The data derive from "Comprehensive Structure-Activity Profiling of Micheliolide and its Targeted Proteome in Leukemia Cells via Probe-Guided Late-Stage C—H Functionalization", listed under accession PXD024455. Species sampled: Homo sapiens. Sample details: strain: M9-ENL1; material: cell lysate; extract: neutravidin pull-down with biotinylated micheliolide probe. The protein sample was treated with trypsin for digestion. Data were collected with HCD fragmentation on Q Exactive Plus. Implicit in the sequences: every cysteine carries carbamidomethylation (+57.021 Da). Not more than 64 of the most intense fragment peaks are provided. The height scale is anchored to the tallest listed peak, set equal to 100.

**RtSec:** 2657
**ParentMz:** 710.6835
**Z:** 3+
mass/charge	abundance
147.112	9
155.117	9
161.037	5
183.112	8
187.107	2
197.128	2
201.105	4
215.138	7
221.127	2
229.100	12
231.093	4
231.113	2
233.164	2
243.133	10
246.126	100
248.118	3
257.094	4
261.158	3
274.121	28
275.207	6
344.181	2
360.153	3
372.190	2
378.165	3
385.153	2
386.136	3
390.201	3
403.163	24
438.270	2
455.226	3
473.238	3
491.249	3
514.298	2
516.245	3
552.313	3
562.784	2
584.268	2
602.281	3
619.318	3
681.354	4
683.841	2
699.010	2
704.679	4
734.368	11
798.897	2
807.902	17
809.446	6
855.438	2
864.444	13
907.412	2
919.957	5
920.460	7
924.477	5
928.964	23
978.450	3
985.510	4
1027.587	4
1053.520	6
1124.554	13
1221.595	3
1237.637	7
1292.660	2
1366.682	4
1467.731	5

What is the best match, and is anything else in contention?
CLELFTELAEDKENYKK (99%)

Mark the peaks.
147.112 y1; 215.138 internal LE-CO; 233.164 internal LF-CO; 243.133 internal LE; 246.126 a2; 261.158 internal LF; 274.121 b2; 275.207 y2; 344.181 internal TEL; 360.153 internal FTE-H2O; 372.190 internal ELF-H2O; 378.165 internal FTE; 385.153 b3-H2O; 390.201 internal ELF; 403.163 b3; 438.270 y3; 491.249 internal ELFT; 516.245 b4; 552.313 y4; 562.784 y9++; 619.318 y10++; 681.354 y5; 683.841 y11++; 704.679 p-H2O+++; 734.368 y12++; 798.897 y13-H2O++; 807.902 y13++; 809.446 y6; 855.438 y14-H2O++; 864.444 y14++; 919.957 y15-H2O++; 920.460 y15-NH3++; 924.477 y7; 928.964 y15++; 985.510 y16++; 1053.520 y8; 1124.554 y9; 1237.637 y10; 1366.682 y11; 1467.731 y12

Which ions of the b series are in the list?
b2, b3 and b4.

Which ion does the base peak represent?
You are looking at a2 at m/z 246.126, which corresponds to the first 2 residues (CL), charge 1+, minus CO.

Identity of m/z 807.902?
Peak at m/z 807.902, assigned y13++: the last 13 residues (FTELAEDKENYKK), charge 2+.

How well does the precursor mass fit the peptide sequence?
The computed m/z is 710.6856; the error is therefore -3.0 ppm.